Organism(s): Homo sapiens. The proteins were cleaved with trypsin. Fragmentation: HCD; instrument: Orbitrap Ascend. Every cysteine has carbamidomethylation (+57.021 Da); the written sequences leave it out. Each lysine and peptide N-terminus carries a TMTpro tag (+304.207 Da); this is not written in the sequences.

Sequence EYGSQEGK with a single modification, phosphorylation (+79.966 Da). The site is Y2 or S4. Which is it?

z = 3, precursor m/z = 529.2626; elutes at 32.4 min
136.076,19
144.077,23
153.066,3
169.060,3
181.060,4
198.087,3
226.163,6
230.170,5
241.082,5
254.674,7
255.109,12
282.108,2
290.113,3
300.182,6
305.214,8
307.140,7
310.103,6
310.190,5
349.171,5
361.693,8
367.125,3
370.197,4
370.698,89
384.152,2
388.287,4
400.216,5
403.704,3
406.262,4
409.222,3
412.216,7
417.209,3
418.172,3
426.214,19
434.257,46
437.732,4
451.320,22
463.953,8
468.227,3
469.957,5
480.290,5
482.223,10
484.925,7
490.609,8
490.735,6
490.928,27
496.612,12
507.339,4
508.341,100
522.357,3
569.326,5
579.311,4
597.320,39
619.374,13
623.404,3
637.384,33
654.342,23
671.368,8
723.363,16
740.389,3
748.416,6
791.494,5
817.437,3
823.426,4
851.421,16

The answer is S4, corresponding to EYGS[+79.9663]QEGK. Checked against b2 at 597.320 and b3 at 654.342: S4 fits, no fit for Y2.

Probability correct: 99%
Assignments: 136.08 (imm(Y)) | 226.16 (y1++) | 254.67 (y2++) | 305.21 (cleaved tag) | 310.19 (y3-H2O++) | 406.26 (a1) | 434.26 (b1) | 451.32 (y1) | 508.34 (y2) | 569.33 (a2) | 579.31 (b2-H2O) | 597.32 (b2) | 619.37 (y3-H2O) | 637.38 (y3) | 654.34 (b3) | 723.36 (b4-H3PO4) | 748.42 (y4-NH3) | 851.42 (b5-H3PO4)